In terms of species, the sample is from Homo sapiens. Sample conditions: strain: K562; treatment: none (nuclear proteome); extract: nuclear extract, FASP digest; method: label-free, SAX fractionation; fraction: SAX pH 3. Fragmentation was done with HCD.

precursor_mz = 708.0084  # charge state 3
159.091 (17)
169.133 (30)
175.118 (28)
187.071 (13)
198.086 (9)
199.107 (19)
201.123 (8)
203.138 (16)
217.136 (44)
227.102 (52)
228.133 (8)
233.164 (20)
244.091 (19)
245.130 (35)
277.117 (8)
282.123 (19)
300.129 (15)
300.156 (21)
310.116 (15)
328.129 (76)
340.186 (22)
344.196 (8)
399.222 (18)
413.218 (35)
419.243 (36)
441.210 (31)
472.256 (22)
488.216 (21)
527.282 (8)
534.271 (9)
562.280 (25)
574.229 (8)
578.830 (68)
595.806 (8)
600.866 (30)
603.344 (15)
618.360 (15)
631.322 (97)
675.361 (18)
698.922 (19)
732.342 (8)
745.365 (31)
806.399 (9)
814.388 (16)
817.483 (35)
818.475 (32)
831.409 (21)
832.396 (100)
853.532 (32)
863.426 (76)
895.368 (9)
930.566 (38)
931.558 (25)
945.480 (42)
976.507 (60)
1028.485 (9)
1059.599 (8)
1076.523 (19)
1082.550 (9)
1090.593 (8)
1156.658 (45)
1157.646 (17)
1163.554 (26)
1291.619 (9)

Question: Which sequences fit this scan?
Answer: IMENPFVQSMLSNPDLMR
ID confidence: secure, 99%

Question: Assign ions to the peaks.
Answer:
  175.118 y1
  217.136 a2
  245.130 b2
  344.196 internal-PFV
  419.243 y3
  472.256 internal-PFVQ
  488.216 b4
  534.271 y4
  631.322 y5
  732.342 b6
  745.365 y6
  814.388 b7-NH3
  831.409 b7
  832.396 y7
  945.480 y8
  1028.485 b9-H2O
  1076.523 y9
  1163.554 y10
  1291.619 y11

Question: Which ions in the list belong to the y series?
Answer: y1, y3, y4, y5, y6, y7, y8, y9, y10 and y11.